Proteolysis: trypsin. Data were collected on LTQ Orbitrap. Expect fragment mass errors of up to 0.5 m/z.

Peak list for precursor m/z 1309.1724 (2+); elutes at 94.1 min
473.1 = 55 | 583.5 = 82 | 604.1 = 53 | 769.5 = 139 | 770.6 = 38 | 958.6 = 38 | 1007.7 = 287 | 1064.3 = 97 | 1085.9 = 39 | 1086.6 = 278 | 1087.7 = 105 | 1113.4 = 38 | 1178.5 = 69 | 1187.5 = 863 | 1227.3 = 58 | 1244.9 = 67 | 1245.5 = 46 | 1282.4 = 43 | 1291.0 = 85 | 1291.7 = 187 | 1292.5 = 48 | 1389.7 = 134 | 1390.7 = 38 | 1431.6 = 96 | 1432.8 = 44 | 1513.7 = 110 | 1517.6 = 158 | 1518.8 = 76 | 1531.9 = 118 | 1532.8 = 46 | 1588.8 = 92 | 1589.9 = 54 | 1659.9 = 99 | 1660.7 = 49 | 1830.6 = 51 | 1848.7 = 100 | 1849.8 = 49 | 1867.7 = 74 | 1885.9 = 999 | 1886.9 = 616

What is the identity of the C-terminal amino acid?
Lysine, symbol K.

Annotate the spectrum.
583.5 y5 | 769.5 y6 +W | 1086.6 y9 +TSE | 1389.7 y12 +STD | 1517.6 y14 +GA | 1588.8 y15 +A | 1659.9 y16 +A | 1885.9 y18 +PE | 1007.7 y19++ +K | 1064.3 y20++ +I | 1187.5 y22++ +FV | 1244.9 y23++ +D | 604.1 b5 | 958.6 b8 +KPE | 1531.9 b15 | 1848.7 b18 +TSE | 473.1 b4-H2O | 1513.7 b15-H2O | 770.6 y6 M+1 | 1087.7 y9 M+1 | 1390.7 y12 M+1 | 1518.8 y14 M+1 | 1532.8 b15 M+1 | 1589.9 y15 M+1 | 1660.7 y16 M+1 | 1849.8 b18 M+1 | 1886.9 y18 M+1

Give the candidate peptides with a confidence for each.
EDFVIKPEAAGASTDTSEWPLLLK - 0.99

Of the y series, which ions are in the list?
y5, y6, y9, y12, y14, y15, y16, y18, y19, y20, y22 and y23.

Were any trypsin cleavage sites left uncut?
No missed sites.